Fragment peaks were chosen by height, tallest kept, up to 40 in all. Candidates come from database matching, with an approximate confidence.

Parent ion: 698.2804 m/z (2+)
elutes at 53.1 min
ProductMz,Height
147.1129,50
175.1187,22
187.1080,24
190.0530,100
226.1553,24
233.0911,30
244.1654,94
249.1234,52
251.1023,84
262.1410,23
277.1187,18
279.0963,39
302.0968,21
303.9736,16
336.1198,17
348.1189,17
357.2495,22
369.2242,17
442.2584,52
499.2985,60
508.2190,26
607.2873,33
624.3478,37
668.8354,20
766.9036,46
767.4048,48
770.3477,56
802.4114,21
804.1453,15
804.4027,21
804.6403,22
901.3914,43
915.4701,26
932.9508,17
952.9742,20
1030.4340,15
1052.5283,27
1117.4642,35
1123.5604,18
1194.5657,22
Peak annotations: nothing assigned
Top hit: not identified

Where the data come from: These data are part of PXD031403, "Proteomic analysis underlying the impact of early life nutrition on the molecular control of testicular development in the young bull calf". Species of origin: Bos taurus. The sample: material: testes parenchyma. Proteolysis was carried out with trypsin. Spectra from Q Exactive, fragmentation method HCD.